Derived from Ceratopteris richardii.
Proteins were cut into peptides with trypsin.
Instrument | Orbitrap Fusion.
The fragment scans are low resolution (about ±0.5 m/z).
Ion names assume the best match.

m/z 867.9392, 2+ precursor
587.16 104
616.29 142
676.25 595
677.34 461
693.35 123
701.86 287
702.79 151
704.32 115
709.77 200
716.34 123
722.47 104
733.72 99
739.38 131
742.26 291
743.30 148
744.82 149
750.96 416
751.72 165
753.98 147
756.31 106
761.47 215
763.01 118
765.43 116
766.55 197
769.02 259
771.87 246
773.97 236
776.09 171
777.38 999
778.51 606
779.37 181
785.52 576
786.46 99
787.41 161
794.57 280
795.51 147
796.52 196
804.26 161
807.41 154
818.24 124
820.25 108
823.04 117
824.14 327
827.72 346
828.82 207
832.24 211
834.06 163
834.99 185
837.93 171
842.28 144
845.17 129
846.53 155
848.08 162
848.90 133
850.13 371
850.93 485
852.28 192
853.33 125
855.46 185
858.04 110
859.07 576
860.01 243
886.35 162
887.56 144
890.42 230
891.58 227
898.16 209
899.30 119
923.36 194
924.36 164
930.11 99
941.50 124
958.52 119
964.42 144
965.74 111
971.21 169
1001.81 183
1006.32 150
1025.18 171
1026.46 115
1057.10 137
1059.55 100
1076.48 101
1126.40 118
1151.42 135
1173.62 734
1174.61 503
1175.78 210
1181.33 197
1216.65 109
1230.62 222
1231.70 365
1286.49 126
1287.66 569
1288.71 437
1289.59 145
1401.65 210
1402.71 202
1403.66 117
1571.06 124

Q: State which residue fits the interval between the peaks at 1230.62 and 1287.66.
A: Here the gap is 57.04, a match for glycine (G) with its residue mass of 57.02.

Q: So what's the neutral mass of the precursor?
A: 1733.864 Da. Working: subtract the proton mass 1.00728 from the m/z, then multiply by 2.

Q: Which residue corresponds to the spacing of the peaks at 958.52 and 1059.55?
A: The gap equals 101.03 and corresponds to threonine (T), which has a residue mass of 101.05.

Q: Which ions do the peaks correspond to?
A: y6 = 676.25 | y14^2+ = 750.96 | y7 = 777.38 | y7 isotope = 778.51 | y15^2+ = 794.57 | prec-18^2+ = 859.07 | y8 = 890.42 | b9 = 958.52 | b10 = 1059.55 | y9 = 1076.48 | y10 = 1173.62 | y10 isotope = 1174.61 | y11 = 1230.62 | y12 = 1287.66 | y12 isotope = 1288.71 | y13 = 1401.65 | y13 isotope = 1402.71

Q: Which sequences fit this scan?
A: FSVNGGPWLTGEETLK - secure

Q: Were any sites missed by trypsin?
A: No missed cleavages.

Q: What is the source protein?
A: Pathogen-related protein (KP509_34G072100, A0A8T2QMU5), residues 118 to 133.

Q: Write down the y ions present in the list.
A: y6, y7, y8, y9, y10, y11, y12, y13, y14 and y15.